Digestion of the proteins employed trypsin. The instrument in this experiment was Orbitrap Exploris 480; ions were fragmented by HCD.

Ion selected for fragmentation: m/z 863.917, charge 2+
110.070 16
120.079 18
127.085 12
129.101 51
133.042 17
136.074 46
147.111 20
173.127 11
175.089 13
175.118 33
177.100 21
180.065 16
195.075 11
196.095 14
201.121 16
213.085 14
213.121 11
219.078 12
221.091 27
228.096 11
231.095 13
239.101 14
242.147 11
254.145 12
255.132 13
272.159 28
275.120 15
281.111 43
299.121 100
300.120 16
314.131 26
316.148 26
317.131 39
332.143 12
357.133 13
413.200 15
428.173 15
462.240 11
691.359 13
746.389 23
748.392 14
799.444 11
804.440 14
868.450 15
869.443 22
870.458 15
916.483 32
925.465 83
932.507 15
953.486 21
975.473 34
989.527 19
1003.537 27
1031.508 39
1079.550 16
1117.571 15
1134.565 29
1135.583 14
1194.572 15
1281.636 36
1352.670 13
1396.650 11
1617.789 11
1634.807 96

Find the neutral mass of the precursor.
Subtract 1.00728 from the m/z and multiply the result by 2: 1725.819 Da.

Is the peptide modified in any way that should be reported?
No.

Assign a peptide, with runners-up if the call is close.
SGTEAFMAQLTGEEKK
P(correct): 0.99

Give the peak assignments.
120.079: Imm-F; 129.101: y_1-H2O; 147.111: y_1; 228.096: b_3-H2O; 357.133: b_4-H2O; 428.173: b_5-H2O; 691.359: y_6; 804.440: y_7; 932.507: y_8; 1003.537: y_9; 1117.571: y_10-NH3; 1134.565: y_10; 1281.636: y_11; 1352.670: y_12

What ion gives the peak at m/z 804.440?
m/z 804.440 is labelled y_7, which refers to the last 7 residues (LTGEEKK), charge 1+.

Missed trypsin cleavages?
The count is 1, after K15.

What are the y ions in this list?
y1, y6, y7, y8, y9, y10, y11 and y12.